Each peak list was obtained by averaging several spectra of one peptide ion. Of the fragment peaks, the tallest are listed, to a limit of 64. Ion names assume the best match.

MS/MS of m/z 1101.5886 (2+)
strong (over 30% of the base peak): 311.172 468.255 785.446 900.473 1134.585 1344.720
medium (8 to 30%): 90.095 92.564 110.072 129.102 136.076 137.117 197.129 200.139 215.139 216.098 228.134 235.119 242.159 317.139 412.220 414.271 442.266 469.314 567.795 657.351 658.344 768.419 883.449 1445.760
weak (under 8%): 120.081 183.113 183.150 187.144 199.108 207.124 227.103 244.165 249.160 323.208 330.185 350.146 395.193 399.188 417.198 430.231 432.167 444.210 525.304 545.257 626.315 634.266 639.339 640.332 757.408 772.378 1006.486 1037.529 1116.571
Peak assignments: imm(H) 110.072, y1-H2O 129.102, a2 187.144, b2-H2O 197.129, internal TP 199.108, internal NI-CO 200.139, internal PH-CO 207.124, b2 215.139, internal TN 216.098, internal NI 228.134, internal PH 235.119, b3-H2O 311.172, internal GCR 317.139, internal PPK 323.208, internal PHN[Deamidated] 350.146, a4 414.271, internal TDVT 417.198, internal TNIT 430.231, internal N[Deamidated]GCR 432.167, b4 442.266, internal NITD 444.210, y4 469.314, b5-H2O 525.304, y10(2+) 567.795, b6-H2O 640.332, b6 658.344, b7 757.408, y7-NH3 768.419, y7 785.446, y8-NH3 883.449, y8 900.473, y9 1037.529, y10 1134.585, y12 1344.720, y13 1445.760
Proposed sequence: ITNITDVTPIPHN[Deamidated]GCRPPKK (almost certain, 99%)
Modifications: deamidation on N13; Elemental formula: C96H160N28O29S; From protein: Small ribosomal subunit protein uS11 (rpsK, P0A7R9); Protein's organism: Escherichia coli; Order not fixed by the main ion series: I1-T2, N3-I4, T5-D6, P9-I10, G14-R16, P17-K20

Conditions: The sample is from Escherichia coli. Fragmentation: HCD.